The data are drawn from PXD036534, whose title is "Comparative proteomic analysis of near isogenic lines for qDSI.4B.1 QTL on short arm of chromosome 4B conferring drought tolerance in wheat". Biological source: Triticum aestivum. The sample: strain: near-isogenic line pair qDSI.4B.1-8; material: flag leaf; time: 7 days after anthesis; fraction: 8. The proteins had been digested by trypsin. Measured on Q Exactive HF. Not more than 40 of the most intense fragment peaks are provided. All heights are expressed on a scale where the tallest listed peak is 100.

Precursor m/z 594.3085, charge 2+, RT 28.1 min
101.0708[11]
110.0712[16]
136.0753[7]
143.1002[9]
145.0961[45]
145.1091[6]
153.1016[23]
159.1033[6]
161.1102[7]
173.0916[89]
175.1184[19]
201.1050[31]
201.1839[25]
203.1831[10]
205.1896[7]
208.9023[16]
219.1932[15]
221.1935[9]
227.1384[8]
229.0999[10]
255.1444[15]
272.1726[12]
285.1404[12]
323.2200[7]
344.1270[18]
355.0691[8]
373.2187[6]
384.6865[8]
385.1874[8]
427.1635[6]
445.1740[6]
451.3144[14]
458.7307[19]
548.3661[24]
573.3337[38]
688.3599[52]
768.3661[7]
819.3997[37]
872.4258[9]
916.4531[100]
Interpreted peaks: 175.1184 (y1+ +R), 272.1726 (y2+ +P), 373.2187 (y3+ +T), 573.3337 (y5+ +TV), 688.3599 (y6+ +D), 819.3997 (y7+ +M), 458.7307 (y8++ +P), 173.0916 (b2+ +TA), 255.1444 (y2-NH3+), 145.0961 (a2+), 201.1050 (PM-CO internal), 229.0999 (PM internal), 344.1270 (PMD internal), 445.1740 (PMDT internal)
Top hit: TAVPMDTVTPR
Probability: 99%
Modified residues: none
Precursor neutral mass: 1186.602 Da
Order not fixed by the main ion series: T1-A2, T7-V8